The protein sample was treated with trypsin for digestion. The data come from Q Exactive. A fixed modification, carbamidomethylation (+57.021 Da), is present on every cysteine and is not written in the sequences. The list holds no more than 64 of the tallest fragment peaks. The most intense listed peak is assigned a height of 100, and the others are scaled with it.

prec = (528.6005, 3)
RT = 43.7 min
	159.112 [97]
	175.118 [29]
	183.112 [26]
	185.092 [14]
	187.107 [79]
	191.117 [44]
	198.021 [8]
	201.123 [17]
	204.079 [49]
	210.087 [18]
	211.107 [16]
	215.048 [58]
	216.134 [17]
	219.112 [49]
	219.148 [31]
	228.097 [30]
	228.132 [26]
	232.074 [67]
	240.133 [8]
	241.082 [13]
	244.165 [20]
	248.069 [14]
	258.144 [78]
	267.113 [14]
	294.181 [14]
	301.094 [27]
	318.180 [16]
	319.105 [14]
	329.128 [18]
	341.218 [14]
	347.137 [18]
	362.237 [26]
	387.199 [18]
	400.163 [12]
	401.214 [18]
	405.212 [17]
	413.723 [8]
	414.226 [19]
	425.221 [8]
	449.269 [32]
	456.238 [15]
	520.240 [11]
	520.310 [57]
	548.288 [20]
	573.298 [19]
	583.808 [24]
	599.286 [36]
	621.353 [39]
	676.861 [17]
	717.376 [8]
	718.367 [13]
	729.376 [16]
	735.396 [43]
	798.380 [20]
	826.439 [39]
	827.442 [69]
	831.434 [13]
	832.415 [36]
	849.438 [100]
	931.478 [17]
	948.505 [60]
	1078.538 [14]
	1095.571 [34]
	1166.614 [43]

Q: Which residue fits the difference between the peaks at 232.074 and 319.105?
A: A difference of 87.031 is observed; it matches serine (S), residue mass 87.032.

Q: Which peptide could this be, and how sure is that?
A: ACSVAFVNNTASSKK, secure, 99%

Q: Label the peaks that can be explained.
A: int(SV-CO) = 159.112, int(SV) = 187.107, int(AF-CO) = 191.117, a2 = 204.079, y4-H2O^2 = 216.134, int(AF) = 219.112, b2 = 232.074, int(SVA-H2O) = 240.133, int(CS) = 248.069, int(SVA) = 258.144, b3-H2O = 301.094, int(VAF) = 318.180, b3 = 319.105, int(CSV-H2O) = 329.128, int(CSV) = 347.137, y3 = 362.237, b4-H2O = 400.163, int(SVAF) = 405.212, y8^2 = 425.221, y4 = 449.269, y5 = 520.310, y10^2 = 548.288, y11^2 = 583.808, y6 = 621.353, y13^2 = 676.861, y7-NH3 = 718.367, y7 = 735.396, y8-H2O = 831.434, y8-NH3 = 832.415, y8 = 849.438, y9-NH3 = 931.478, y9 = 948.505, y10-NH3 = 1078.538, y10 = 1095.571, y11 = 1166.614

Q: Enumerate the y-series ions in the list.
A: y3, y4, y5, y6, y7, y8, y9, y10, y11 and y13.

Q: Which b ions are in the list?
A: b2 and b3.

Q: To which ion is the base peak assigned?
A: The m/z 849.438 peak is y8, meaning the last 8 residues (NNTASSKK), charge 1+.